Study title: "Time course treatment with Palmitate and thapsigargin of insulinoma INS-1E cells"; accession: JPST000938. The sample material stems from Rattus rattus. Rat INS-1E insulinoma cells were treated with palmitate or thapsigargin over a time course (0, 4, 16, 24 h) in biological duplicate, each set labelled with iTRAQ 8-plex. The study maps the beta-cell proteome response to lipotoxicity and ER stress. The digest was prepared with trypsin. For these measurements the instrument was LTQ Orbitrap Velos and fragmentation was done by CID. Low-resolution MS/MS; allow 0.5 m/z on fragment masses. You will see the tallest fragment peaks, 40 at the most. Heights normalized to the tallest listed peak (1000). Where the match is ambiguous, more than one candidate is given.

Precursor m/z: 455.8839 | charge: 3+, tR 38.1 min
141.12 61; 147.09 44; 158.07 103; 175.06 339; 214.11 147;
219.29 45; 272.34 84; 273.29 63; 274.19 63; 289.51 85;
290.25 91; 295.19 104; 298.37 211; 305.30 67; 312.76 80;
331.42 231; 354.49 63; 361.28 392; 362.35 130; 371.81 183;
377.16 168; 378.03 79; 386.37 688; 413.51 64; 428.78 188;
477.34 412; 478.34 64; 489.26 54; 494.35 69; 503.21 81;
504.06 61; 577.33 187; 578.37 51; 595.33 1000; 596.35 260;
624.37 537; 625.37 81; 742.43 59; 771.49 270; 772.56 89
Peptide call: (+304.21)-GDFM(+15.99)FSADR - firm
Mods: an iTRAQ 8-plex tag on the N-terminus and oxidation on M4
Molecular formula: C52[13C]7H88N15[15N]O19S
Theoretical neutral mass: 1364.6338 Da
Error: -2.8 ppm
Cleavages seen: 6 of 8
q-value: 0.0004
Protein: Uracil phosphoribosyltransferase homolog (Uprt, A0A8I6G3Q5)
Residues: 134-142
Observed mass: 1364.630 Da
Fragment ions:
ion	m/z
y1	175.06
y2	290.25
y5++	298.37
b3++	312.76
y3	361.28
y6++	371.81
b4-H2O++	377.16
b4++	386.37
b2	477.34
b2 isotope	478.34
b6++ or y8++	503.21
y5-H2O	577.33
y5	595.33
b3	624.37
b3 isotope	625.37
y6	742.43
b4	771.49
b4 isotope	772.56